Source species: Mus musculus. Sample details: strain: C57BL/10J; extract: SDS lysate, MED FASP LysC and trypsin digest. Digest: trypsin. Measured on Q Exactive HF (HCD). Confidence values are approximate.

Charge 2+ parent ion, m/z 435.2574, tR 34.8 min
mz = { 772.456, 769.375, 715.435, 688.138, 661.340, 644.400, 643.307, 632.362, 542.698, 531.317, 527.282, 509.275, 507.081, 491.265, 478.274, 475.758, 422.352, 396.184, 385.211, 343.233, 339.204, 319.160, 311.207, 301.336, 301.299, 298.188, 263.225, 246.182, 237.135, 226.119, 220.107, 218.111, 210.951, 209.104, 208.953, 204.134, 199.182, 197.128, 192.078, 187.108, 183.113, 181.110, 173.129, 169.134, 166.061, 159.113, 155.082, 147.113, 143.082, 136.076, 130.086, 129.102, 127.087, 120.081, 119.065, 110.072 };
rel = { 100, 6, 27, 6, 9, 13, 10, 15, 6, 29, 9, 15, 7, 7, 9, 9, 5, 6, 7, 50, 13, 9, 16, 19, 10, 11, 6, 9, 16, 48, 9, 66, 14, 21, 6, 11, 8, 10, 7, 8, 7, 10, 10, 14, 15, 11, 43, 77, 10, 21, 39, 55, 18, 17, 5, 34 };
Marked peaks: y1 at 147.113, y2 at 246.182, y3 at 343.233, y5 at 531.317, y6 at 644.400, y7 at 715.435, y8 at 772.456, b2 at 155.082, b3 at 226.119, b4 at 339.204, b6 at 527.282, y1-18 at 129.102, y1-17 at 130.086, b6-18 at 509.275, a2 at 127.087, a4 at 311.207, internal-PV-28 at 169.134, internal-PV at 197.128, internal-STPV at 385.211
Proposed peptide: PGAISTPVK 99%
Chemical formula: C39H68N10O12; Theoretical neutral mass: 868.5018 Da; Precursor error: -1.8 ppm; Share of listed intensity explained: 56%; Cleavages seen: 7 of 8; Source protein: Tight junction protein 1 (Tjp1, P39447); Species: Mus musculus; Measured neutral mass: 868.500 Da; Residues whose order the peaks leave open: S5-T6